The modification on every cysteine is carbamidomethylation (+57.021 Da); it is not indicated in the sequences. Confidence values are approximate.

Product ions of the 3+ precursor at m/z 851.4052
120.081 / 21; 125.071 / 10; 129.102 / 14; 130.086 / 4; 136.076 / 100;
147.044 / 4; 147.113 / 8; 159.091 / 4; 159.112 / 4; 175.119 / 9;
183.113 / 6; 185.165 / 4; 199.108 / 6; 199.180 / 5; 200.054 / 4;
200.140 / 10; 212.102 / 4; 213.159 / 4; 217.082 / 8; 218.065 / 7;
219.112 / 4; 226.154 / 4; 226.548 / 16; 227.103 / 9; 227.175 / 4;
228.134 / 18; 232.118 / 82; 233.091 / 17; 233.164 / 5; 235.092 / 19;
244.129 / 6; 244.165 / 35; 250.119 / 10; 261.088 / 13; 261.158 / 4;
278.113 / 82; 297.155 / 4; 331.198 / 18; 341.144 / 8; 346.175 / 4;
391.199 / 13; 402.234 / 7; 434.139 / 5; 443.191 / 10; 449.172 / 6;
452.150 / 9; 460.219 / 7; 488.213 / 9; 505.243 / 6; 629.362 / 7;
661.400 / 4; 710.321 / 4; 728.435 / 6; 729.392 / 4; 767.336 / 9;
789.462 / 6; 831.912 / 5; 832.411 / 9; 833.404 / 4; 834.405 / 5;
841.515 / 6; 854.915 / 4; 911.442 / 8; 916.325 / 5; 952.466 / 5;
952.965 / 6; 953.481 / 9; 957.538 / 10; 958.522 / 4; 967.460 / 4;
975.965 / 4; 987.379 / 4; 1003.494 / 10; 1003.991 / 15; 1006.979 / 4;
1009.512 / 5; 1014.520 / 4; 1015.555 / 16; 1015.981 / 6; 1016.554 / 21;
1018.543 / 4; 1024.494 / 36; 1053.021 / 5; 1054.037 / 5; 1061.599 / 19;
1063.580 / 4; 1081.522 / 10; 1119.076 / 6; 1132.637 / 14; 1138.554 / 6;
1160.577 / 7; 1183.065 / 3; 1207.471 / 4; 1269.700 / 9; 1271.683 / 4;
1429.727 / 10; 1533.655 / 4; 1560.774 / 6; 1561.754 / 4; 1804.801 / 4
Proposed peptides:
* YNLNPENFMCHAGYLVNIASPK (99%)
Chemical formula: C114H170N30O33S2 | Intensity explained: 53% | Protein: Probable endonuclease 4 (nfo, H9UCY9) | Protein's organism: Fervidobacterium pennivorans | Observed mass: 2551.194 Da | Order not fixed by the main ion series: Y1-N2, N7-F8, G13-Y14, N17-I18
Peaks accounted for: 120.081 imm F, 129.102 y1-H2O, 130.086 y1-NH3, 136.076 imm Y, 147.113 y1, 185.165 int. LV-CO, 199.108 int. PE-CO, 200.140 int. NL-CO, 212.102 int. NP, 213.159 int. LV, 226.154 y2-H2O, 227.103 int. PE, 228.134 int. NL, 244.165 y2, 250.119 a2, 261.088 b2-NH3, 278.113 b2, 331.198 y3, 341.144 int. NPE, 391.199 b3, 402.234 y4, 488.213 b4-NH3, 505.243 b4, 629.362 y6, 728.435 y7, 841.515 y8, 911.442 y16++, 967.460 y17-NH3++, 975.965 y17++, 1015.981 y18-NH3++, 1024.494 y18++, 1061.599 y10, 1081.522 y19++, 1132.637 y11, 1269.700 y12, 1429.727 y13, 1560.774 y14

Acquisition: Species of origin: Fervidobacterium pennivorans DSM 9078. Sample details: strain: DSM 9078; genome: CP003260. Cleaved with trypsin. The instrument used was Orbitrap Exploris 480.